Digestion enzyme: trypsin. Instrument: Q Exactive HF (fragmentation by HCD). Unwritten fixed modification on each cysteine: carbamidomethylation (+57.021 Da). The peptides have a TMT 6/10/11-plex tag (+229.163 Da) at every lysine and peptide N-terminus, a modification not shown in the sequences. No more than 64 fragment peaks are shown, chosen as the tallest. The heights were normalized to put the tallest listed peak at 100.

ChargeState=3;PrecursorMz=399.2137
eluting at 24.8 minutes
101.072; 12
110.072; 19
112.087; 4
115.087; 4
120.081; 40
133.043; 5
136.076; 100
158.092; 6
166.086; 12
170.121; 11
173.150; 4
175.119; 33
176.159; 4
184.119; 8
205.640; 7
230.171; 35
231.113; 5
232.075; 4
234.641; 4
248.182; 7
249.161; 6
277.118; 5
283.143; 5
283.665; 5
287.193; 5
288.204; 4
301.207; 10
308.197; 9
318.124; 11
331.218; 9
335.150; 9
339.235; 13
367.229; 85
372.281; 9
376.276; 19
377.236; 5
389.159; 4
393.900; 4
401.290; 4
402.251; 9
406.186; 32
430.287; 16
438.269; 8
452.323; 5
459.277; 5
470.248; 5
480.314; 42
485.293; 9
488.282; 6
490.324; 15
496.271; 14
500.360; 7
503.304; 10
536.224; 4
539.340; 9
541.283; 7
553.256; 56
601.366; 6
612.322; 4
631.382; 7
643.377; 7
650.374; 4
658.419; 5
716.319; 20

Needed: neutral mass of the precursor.
1194.619 Da [(m/z − 1.00728) × 3].

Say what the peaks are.
110.072 immonium H, 112.087 immonium R-NH3, 120.081 immonium F, 133.043 immonium C(cam), 136.076 immonium Y, 158.092 y1-NH3, 175.119 y1, 184.119 b1 2+, 230.171 cleaved tag, 232.075 internal-AC, 318.124 y2-NH3, 335.150 y2, 339.235 a1, 367.229 b1, 389.159 y3-NH3, 406.186 y3, 452.323 a2, 480.314 b2, 553.256 y4, 643.377 b3, 716.319 y5

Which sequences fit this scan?
HLYFACR
ID confidence: 0.99

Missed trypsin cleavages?
Missed sites: 0.

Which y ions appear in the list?
y1, y2, y3, y4 and y5.

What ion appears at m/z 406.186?
The peak at m/z 406.186 is the ion y3, which here means the last 3 residues (ACR), charge 1+.

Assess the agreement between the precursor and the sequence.
The calculated value is m/z 399.2130, and the resulting error is +1.8 ppm.